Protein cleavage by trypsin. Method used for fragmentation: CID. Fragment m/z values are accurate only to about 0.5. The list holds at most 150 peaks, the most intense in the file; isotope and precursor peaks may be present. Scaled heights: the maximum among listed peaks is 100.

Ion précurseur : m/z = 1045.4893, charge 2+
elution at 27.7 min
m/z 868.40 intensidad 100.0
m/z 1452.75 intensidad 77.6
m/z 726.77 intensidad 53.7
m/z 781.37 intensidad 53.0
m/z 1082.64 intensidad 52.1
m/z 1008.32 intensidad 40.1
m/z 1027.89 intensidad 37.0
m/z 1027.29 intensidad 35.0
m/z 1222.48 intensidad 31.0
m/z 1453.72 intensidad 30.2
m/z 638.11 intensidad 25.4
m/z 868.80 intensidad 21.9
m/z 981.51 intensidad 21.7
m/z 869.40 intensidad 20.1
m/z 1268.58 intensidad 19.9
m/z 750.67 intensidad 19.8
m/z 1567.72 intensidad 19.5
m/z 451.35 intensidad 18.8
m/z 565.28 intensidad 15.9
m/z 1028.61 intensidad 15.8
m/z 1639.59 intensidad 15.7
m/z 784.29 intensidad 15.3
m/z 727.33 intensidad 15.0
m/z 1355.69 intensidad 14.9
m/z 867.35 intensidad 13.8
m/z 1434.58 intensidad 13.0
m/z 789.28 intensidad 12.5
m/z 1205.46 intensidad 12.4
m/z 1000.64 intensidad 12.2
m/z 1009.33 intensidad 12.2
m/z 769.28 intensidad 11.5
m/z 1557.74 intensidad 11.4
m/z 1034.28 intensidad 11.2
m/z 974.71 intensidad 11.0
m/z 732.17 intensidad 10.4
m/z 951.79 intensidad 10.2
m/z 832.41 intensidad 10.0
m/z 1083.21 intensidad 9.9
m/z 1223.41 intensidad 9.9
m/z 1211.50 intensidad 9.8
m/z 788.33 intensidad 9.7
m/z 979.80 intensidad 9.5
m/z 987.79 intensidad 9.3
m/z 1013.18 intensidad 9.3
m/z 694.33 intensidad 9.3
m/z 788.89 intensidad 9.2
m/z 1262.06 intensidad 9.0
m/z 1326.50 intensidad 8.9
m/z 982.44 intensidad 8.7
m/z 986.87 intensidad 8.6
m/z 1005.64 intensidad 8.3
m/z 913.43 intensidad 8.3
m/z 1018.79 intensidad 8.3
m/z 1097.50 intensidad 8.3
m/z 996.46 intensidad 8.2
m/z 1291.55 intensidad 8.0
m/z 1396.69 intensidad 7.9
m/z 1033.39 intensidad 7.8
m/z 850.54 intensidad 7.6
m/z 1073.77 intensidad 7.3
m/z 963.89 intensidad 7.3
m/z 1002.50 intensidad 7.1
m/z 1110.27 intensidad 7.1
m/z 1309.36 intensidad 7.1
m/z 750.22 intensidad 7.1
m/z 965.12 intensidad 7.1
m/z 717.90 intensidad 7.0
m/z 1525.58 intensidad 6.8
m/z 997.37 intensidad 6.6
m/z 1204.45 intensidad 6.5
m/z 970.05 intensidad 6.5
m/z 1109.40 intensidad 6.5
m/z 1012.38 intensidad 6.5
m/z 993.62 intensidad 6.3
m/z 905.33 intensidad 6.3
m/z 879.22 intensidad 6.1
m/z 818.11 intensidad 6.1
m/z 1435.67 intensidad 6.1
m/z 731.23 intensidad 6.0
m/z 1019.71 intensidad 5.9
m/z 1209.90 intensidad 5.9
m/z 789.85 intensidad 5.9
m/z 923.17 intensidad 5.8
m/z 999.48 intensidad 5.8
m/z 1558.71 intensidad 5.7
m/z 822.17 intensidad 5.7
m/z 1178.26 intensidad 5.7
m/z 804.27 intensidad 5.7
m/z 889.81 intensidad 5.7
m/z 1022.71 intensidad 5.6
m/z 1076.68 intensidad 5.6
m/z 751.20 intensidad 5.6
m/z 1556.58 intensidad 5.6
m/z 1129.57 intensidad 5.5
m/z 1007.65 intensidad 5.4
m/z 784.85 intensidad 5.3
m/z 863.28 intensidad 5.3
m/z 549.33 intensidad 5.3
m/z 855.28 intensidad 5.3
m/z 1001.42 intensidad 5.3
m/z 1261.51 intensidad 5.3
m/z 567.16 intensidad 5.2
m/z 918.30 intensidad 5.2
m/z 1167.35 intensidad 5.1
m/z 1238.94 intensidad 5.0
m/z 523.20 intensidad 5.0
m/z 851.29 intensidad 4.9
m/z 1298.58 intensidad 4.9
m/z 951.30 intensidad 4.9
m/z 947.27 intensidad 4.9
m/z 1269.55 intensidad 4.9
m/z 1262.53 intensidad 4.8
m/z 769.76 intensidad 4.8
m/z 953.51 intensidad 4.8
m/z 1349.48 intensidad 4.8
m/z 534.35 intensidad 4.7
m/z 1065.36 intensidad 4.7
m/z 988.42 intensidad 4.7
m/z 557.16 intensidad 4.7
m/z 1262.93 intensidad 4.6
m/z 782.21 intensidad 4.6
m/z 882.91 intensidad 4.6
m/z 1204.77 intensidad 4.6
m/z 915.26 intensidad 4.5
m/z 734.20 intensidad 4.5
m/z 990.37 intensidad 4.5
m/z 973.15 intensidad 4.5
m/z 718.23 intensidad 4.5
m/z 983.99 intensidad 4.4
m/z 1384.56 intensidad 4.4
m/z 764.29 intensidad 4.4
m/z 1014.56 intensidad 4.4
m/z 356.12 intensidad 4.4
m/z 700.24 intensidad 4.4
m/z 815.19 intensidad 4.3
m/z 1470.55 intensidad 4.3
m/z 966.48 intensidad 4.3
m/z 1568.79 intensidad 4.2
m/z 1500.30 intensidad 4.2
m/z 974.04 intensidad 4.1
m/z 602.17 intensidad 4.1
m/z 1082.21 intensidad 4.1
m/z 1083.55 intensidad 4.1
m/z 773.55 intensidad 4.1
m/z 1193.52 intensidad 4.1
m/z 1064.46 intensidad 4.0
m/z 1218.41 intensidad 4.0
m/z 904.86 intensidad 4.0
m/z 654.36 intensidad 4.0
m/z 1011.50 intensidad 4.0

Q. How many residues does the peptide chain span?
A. It contains 16 residues.

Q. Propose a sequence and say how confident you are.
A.
1. YTEEDPSGETLSSENK[TMTpro] | 0.99

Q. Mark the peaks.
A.
451.35,y1
565.28,y2
694.33,y3
781.37,y4
868.40,y5
981.51,y6
1082.64,y7
1211.50,y8
1268.58,y9
1355.69,y10
1452.75,y11
726.77,y11^2
1567.72,y12
784.29,y12^2
913.43,y14^2
523.20,b4
638.11,b5
879.22,b8
1008.32,b9
1109.40,b10
1222.48,b11
1525.58,b14
1639.59,b15
804.27,b7-H2O
990.37,b9-H2O
1204.45,b11-H2O
1291.55,b12-H2O
782.21,y4+i
982.44,y6+i
1009.33,b9+i
1223.41,b11+i
1269.55,y9+i
1453.72,y11+i
1568.79,y12+i

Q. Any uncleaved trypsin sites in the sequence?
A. Count: 0.

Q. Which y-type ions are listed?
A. y1, y2, y3, y4, y5, y6, y7, y8, y9, y10, y11, y12 and y14.

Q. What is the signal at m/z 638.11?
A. The ion b5 accounts for m/z 638.11: the first 5 residues (YTEED), charge 1+.